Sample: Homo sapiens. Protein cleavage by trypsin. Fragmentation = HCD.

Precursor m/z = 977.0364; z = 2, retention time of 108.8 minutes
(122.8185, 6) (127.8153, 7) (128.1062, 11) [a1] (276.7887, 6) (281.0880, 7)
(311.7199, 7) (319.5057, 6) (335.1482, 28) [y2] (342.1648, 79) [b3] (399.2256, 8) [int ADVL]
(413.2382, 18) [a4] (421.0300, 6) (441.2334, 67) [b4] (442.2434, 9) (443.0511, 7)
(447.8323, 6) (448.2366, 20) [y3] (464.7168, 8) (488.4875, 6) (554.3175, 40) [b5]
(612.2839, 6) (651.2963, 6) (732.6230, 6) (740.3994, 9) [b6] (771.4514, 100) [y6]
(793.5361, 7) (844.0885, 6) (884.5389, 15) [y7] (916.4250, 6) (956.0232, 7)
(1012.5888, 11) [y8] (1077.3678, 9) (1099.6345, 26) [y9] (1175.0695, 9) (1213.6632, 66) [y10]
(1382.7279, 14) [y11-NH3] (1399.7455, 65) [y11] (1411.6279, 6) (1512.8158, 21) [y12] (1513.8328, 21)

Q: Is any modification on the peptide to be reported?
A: Yes, it carries acetylation on the N-terminus and carbamidomethylation on C15.

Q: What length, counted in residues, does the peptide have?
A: 16 residues long.

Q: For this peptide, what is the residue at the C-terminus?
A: R, arginine.

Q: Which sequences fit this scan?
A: (+42.01)-LADVLWNSQIPLLIC(+57.02)R [almost certain]

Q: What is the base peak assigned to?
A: At m/z 771.4514: y6, corresponding to the last 6 residues (PLLICR), charge 1+.